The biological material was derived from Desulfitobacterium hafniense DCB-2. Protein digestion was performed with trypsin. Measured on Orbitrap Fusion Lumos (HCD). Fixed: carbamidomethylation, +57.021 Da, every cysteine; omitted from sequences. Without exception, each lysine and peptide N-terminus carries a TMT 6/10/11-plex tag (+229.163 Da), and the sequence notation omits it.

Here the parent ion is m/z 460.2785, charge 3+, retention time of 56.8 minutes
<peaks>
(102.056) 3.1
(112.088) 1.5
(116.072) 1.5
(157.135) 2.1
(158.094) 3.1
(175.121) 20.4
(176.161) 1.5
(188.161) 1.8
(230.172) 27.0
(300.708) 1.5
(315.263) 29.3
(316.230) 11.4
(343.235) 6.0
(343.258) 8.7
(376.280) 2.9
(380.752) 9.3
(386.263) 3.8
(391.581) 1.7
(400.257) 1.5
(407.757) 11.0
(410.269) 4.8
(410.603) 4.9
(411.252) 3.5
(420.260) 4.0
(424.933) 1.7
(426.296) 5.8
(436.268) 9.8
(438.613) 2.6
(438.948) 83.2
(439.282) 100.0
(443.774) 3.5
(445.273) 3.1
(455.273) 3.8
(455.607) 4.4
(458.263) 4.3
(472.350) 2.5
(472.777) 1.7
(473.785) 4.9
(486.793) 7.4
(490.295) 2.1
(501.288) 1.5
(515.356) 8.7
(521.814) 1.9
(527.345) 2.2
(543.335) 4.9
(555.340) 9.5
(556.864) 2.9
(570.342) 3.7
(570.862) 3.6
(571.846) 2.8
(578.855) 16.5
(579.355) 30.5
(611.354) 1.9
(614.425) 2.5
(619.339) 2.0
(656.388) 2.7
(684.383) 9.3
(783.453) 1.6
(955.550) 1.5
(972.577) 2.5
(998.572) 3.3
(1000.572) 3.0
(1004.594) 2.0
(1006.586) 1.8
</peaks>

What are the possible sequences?
IM(ox)EEVKR - very strong, 99%

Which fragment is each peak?
175.121 y1
316.230 y3++
380.752 y4++
445.273 y5++
343.258 b1
490.295 b2
619.339 b3
158.094 y1-NH3
515.356 y2-NH3
614.425 y3-NH3
436.268 y5-H2O++
972.577 y6-CH4SO
426.296 b2-CH4SO
555.340 b3-CH4SO
684.383 b4-CH4SO
783.453 b5-CH4SO
315.263 a1
438.948 prec-CH4SO+++
102.056 E immonium
112.088 R-NH3 immonium
230.172 tag ion
439.282 prec-CH4SO+++ isotope

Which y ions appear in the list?
y1, y3, y4 and y5.